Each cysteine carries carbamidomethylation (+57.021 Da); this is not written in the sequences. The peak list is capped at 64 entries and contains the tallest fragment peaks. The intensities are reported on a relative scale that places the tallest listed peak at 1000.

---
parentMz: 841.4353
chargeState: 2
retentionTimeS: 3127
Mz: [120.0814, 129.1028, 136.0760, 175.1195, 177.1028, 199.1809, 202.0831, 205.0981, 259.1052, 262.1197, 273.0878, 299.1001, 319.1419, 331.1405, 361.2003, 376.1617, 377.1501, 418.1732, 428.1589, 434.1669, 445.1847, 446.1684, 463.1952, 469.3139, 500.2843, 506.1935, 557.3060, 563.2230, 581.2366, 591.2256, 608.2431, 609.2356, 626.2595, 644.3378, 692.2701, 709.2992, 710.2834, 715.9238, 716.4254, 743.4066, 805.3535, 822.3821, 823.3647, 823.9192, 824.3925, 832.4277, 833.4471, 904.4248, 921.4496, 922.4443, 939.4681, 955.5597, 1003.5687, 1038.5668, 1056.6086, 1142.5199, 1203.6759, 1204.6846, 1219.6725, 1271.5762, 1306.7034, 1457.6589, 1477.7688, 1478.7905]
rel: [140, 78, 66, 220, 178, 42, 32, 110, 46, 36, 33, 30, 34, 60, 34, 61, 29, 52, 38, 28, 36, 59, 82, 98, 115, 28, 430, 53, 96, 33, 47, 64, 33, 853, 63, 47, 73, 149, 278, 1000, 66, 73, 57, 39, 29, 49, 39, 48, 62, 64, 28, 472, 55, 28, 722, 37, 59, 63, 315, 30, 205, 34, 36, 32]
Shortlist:
1) GFGNSYTLVVSGPLDR [0.99]
Modified residues: none | Chemical formula: C75H116N20O24 | Precursor error: +5.3 ppm | Matched intensity: 76% | Residues the ladder does not order: G1-F2, L8-V9, P13-D15
Identified fragments: y7 = 743.4066, y6 = 644.3378, y10 = 1056.6086, y9 = 955.5597, y5 = 557.3060, y11 = 1219.6725, y1 = 175.1195, y12 = 1306.7034, a2 = 177.1028, immonium F = 120.0814, y4 = 500.2843, b2 = 205.0981, b5 = 463.1952, b7-17 = 710.2834, b8-18 = 822.3821, immonium Y = 136.0760, b6-17 = 609.2356, b9-18 = 921.4496, b4 = 376.1617, b5-17 = 446.1684, b8-17 = 823.3647, precursor-18^2 = 832.4277, b7-18 = 709.2992, b6-18 = 608.2431, int. GNS = 259.1052, b5-18 = 445.1847, b3 = 262.1197, y14 = 1477.7688, int. FGN = 319.1419, b6 = 626.2595, int. NS = 202.0831, b9 = 939.4681

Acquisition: Organism: Homo sapiens. Ion dissociation was performed by HCD.